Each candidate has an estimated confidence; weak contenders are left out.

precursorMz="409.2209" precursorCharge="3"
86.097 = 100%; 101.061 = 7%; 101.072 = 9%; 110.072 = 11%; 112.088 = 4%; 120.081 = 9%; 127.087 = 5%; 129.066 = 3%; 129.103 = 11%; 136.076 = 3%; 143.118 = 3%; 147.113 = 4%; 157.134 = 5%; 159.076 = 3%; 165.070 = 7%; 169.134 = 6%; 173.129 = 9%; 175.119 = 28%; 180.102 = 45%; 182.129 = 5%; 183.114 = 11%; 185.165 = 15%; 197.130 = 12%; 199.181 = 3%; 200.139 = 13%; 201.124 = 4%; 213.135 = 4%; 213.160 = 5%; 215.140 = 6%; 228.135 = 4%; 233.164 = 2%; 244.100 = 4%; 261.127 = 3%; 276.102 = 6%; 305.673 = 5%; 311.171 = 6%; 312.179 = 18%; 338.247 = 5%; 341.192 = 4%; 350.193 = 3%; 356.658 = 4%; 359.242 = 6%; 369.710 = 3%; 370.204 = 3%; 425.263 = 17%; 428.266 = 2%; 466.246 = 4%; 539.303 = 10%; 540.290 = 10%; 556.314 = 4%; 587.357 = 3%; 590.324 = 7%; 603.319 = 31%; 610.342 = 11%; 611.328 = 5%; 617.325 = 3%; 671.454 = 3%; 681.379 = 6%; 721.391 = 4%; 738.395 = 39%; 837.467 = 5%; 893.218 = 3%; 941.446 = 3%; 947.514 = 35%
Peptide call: LM[Oxidation]QVGAANLHR (confident)
Molecular formula: C51H88N18O15S | Theoretical neutral mass: 1224.6397 Da | Precursor error: +0.9 ppm | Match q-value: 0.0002 | Protein match: Dihydrolipoyllysine-residue acetyltransferase component of pyruvate dehydrogenase complex (aceF, Q59638) | Organism: Pseudomonas aeruginosa
Explained peaks:
175.119  y1
312.179  y2
425.263  y3
213.135  y3^2
539.303  y4
610.342  y5
305.673  y5^2
681.379  y6
341.192  y6^2
738.395  y7
369.710  y7^2
837.467  y8
261.127  b2
197.130  b2-CH4SO
129.066  int GA
200.139  int QV-CO
228.135  int QV
276.102  int M[Oxidation]Q
86.097  imm(L/I)
101.072  imm(Q)
110.072  imm(H)
112.088  imm(R-NH3)

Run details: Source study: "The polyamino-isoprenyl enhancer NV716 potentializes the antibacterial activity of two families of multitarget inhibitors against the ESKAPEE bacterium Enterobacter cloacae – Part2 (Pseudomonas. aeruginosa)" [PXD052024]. The origin of the sample is Pseudomonas aeruginosa BWHPSA046. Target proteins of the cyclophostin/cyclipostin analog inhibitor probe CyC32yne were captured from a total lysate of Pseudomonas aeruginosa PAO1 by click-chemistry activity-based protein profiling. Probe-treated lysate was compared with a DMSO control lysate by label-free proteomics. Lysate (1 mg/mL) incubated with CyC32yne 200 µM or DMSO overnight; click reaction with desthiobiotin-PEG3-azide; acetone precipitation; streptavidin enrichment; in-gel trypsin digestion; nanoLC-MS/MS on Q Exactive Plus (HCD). Conditions of this sample: strain: PAO1; material: total cell lysate; extract: streptavidin enrichment of desthiobiotin-clicked proteins. Digestion was done with trypsin. Instrument of acquisition: Q Exactive Plus. Note that fragments of known charge are reported as if singly charged.